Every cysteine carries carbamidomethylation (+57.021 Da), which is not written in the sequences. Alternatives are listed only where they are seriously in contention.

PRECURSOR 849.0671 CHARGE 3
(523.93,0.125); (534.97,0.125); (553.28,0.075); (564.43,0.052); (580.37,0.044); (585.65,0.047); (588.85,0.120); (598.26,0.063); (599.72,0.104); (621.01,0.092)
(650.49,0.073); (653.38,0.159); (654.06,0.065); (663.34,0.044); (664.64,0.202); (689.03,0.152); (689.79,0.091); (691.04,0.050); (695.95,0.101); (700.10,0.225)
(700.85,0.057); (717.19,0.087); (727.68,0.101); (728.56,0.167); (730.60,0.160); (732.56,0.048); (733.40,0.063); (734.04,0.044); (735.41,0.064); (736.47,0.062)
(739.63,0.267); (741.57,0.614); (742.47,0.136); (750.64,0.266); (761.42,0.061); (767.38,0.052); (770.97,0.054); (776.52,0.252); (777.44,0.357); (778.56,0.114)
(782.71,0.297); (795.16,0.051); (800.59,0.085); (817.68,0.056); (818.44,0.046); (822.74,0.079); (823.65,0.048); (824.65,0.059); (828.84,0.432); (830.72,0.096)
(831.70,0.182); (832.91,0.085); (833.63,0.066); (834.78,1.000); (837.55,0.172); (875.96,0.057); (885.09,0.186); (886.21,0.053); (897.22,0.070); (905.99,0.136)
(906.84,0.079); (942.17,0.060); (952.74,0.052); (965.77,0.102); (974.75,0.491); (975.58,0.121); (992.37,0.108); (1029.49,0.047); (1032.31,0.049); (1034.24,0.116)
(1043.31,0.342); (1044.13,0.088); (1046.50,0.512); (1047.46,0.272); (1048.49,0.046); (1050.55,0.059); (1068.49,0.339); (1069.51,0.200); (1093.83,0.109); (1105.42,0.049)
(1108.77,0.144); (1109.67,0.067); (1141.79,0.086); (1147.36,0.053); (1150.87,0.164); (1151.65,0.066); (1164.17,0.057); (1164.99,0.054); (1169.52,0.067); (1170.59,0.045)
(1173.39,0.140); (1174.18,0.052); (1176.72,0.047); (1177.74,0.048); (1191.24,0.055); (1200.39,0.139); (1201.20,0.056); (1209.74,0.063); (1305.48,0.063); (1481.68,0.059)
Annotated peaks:
534.97	y10²⁺
564.43	y5
588.85	b10²⁺
598.26	b5
621.01	y12²⁺
653.38	b11²⁺
663.34	y6
689.03	b12²⁺
695.95	y19³⁺
735.41	b6
739.63	b13²⁺ or y20³⁺
777.44	y7
778.56	y7 13C
782.71	y21³⁺
800.59	b22³⁺
885.09	b16²⁺
905.99	y17²⁺
974.75	y18²⁺
992.37	b8
1043.31	y19²⁺
1050.55	y10-H2O
1068.49	y10
1069.51	y10 13C
1093.83	b20²⁺
1105.42	b9
1108.77	y20²⁺
1150.87	b21²⁺
1169.52	y11
1170.59	y11 13C
1173.39	y21²⁺
1176.72	b10
1200.39	b22²⁺
1305.48	b11
Best match: SIEMHHEQLAEATPGDNVGFNVK and a sodium ion in place of a proton (+21.982 Da), position not fixed by the fragments
Conf.: 90%
Precursor neutral mass: 2544.179 Da

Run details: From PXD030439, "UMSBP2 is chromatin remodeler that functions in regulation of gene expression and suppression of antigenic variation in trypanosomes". The sample under study is from Trypanosoma brucei. Cell lysate passed over TbUMSBP2 affinity column; high-salt eluates separated by SDS-PAGE, bands excised and trypsin-digested; peptides analysed by LC-MS/MS on LTQ Orbitrap. The sample: material: cell lysate; treatment: affinity pull-down with TbUMSBP2 bait; extract: high-salt eluate, SDS-PAGE gel band, tryptic digest. The proteins underwent trypsin digestion. Fragmentation by CID; spectra measured on LTQ Orbitrap. Fragment m/z values are accurate only to about 0.5.